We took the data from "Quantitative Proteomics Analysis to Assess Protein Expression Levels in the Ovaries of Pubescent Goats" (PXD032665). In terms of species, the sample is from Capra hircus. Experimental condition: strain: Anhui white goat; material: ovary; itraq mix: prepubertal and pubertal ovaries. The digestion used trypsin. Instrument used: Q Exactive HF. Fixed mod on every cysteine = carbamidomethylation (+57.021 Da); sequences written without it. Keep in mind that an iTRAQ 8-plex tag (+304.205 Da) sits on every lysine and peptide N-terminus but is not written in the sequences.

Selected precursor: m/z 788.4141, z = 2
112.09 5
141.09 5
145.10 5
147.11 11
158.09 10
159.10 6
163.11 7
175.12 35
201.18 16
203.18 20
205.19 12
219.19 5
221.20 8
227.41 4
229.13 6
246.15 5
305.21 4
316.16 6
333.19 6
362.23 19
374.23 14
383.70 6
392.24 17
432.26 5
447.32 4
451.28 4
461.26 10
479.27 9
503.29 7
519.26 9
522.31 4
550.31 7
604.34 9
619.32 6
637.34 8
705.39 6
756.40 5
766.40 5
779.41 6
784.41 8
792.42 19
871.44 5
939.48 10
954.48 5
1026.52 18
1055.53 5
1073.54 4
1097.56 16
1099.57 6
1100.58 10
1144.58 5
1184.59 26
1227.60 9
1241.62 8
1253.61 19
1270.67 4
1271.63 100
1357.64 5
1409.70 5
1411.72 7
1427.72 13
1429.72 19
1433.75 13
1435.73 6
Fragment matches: {"175.12": "y(1) +R", "246.15": "y(2) +A", "333.19": "y(3) +S", "432.26": "y(4) +V", "503.29": "y(5) +A", "604.34": "y(6) +T", "705.39": "y(7) +T", "792.42": "y(8) +S", "939.48": "y(9) +F", "1026.52": "y(10) +S", "1097.56": "y(11) +A", "1184.59": "y(12) +S", "392.24": "b(1) +S", "479.27": "b(2) +S", "550.31": "b(3) +A", "637.34": "b(4) +S", "784.41": "b(5) +F", "871.44": "b(6) +S", "1073.54": "b(8) +TT", "1144.58": "b(9) +A", "158.09": "y(1)-17", "229.13": "y(2)-17", "316.16": "y(3)-17", "461.26": "b(2)-18", "619.32": "b(4)-18", "766.40": "b(5)-18", "954.48": "b(7)-18", "1055.53": "b(8)-18", "451.28": "a(2)", "522.31": "a(3)", "779.41": "precursor-18^2", "112.09": "imm(R-17)"}
Best hit: SSASFSTTAVSAR (confidence 0.99)
PTMs: only the fixed ones | Formula: C59[13C]7H110N19[15N]O24 | Mass error: -4.5 ppm | Observed mass: 1574.814 Da